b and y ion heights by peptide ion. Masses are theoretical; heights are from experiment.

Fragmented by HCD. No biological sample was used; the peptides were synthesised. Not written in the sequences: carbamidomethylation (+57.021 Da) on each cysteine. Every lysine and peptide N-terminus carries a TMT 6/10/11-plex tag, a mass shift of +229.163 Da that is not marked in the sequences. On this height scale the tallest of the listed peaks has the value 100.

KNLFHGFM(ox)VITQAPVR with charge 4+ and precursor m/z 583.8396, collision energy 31
mass=175.119, height=4 [y1]
mass=186.124, height=1 [y3 2+]
mass=336.195, height=3 [y6 2+]
mass=366.899, height=5 [b5 3+]
mass=371.240, height=10 [y3]
mass=385.906, height=20 [b6 3+]
mass=407.781, height=2 [b3 2+]
mass=434.929, height=24 [b7 3+]
mass=442.277, height=15 [y4]
mass=481.315, height=9 [b4 2+]
mass=483.941, height=100 [b8 3+]
mass=515.789, height=1 [y9 2+]
mass=516.964, height=35 [b9 3+]
mass=549.845, height=17 [b5 2+]
mass=554.658, height=5 [b10 3+]
mass=570.336, height=22 [y5]
mass=578.356, height=16 [b6 2+]
mass=588.341, height=3 [b11 3+]
mass=631.027, height=2 [b12 3+]
mass=651.890, height=14 [b7 2+]
mass=654.706, height=1 [b13 3+]
mass=671.383, height=69 [y6]
mass=725.407, height=21 [b8 2+]
mass=774.942, height=14 [b9 2+]
mass=784.468, height=28 [y7]
mass=831.484, height=4 [b10 2+]
mass=883.536, height=15 [y8]
mass=961.624, height=2 [b4]
mass=1030.571, height=4 [y9]

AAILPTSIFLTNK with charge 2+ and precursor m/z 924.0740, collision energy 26
mass=301.207, height=11 [b1]
mass=372.244, height=22 [b2]
mass=485.328, height=44 [b3]
mass=598.413, height=100 [b4]
mass=851.519, height=11 [y5]
mass=1249.735, height=78 [y9]
mass=1362.819, height=22 [y10]

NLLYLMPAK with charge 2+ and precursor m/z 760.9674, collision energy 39
mass=344.213, height=44 [b1]
mass=376.276, height=31 [y1]
mass=447.313, height=6 [y2]
mass=457.297, height=52 [b2]
mass=544.366, height=100 [y3]
mass=570.381, height=54 [b3]
mass=675.406, height=34 [y4]
mass=733.445, height=49 [b4]
mass=788.490, height=17 [y5]
mass=846.529, height=40 [b5]
mass=951.553, height=15 [y6]
mass=977.569, height=16 [b6]
mass=1064.638, height=8 [y7]
mass=1074.622, height=1 [b7]
mass=1145.659, height=1 [b8]
mass=1177.722, height=3 [y8]

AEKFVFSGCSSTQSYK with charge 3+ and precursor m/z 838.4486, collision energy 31
mass=301.207, height=12 [b1]
mass=376.276, height=75 [y1]
mass=394.258, height=12 [b3 2+]
mass=430.250, height=12 [b2]
mass=467.792, height=38 [b4 2+]
mass=517.326, height=94 [b5 2+]
mass=539.339, height=56 [y2]
mass=590.860, height=69 [b6 2+]
mass=626.371, height=100 [y3]
mass=634.376, height=56 [b7 2+]
mass=662.887, height=31 [b8 2+]
mass=742.902, height=50 [b9 2+]
mass=754.430, height=62 [y4]
mass=786.418, height=50 [b10 2+]
mass=829.934, height=81 [b11 2+]
mass=855.477, height=50 [y5]
mass=880.458, height=44 [b12 2+]
mass=934.576, height=12 [b4]
mass=942.509, height=44 [y6]
mass=944.487, height=56 [b13 2+]
mass=988.003, height=31 [b14 2+]
mass=1029.541, height=44 [y7]
mass=1033.645, height=19 [b5]
mass=1042.548, height=12 [y14 2+]
mass=1069.535, height=12 [b15 2+]
mass=1107.069, height=12 [y15 2+]
mass=1189.572, height=12 [y8]
mass=1246.594, height=31 [y9]
mass=1333.625, height=38 [y10]
mass=1480.694, height=25 [y11]

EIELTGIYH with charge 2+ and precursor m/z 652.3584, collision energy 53
mass=156.077, height=100 [y1]
mass=319.140, height=3 [y2]
mass=359.213, height=70 [b1]
mass=472.297, height=37 [b2]
mass=601.339, height=82 [b3]
mass=714.424, height=16 [b4]
mass=815.471, height=6 [b5]
mass=872.493, height=2 [b6]